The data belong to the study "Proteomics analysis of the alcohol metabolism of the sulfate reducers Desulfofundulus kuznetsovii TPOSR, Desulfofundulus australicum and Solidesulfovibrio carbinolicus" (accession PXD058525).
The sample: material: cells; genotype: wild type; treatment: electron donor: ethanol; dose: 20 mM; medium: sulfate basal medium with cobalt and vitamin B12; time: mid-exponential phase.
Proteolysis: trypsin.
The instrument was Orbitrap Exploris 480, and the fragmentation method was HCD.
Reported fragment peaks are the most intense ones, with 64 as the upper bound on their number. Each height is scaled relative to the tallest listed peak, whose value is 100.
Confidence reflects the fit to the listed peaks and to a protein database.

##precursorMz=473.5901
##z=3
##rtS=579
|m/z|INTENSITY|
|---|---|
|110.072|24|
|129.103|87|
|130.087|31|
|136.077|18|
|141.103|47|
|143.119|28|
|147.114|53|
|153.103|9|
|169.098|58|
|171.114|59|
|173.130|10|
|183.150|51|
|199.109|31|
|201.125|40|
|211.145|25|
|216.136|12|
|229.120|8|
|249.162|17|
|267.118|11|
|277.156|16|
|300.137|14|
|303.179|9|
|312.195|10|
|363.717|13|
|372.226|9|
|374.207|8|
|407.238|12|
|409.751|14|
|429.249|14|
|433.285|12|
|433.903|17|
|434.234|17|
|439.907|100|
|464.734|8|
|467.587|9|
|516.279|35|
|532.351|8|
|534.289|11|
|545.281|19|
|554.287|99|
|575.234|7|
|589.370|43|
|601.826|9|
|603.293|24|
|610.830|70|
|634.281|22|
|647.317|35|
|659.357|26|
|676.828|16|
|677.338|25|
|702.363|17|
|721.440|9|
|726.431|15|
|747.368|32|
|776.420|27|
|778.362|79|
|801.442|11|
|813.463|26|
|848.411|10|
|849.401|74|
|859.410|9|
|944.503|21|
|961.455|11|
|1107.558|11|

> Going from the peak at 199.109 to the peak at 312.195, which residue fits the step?
Here the gap is 113.086, a match for leucine or isoleucine (L/I) with its residue mass of 113.084.

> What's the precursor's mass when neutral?
It is 1417.748 Da, since (m/z − 1.00728) × 3 gives that value.

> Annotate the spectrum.
y12^3 439.907, y10^2 554.287, y1-H2O 129.103, y11^2 610.830, a2 171.114, y1 147.114, y6 589.370, b2 199.109, y1-NH3 130.087, y8 813.463, y12^2 659.357, imm(H) 110.072, y9 944.503, y10-H2O^2 545.281, imm(Y) 136.077, y7 726.431, y7^2 363.717, y8^2 407.238, b3 312.195, y11-H2O^2 601.826, parent-H2O^3 467.587, int. PLY 374.207, y5 532.351

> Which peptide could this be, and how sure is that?
TPLYMSHGVASKK
Assignment confidence: 99%
Probably co-isolated: PAMMSGPQK/2 at m/z 473.73, with b2 169.098, y3 372.226, y4 429.249, y5 516.279, b6 575.234, y7 778.362, y8 849.401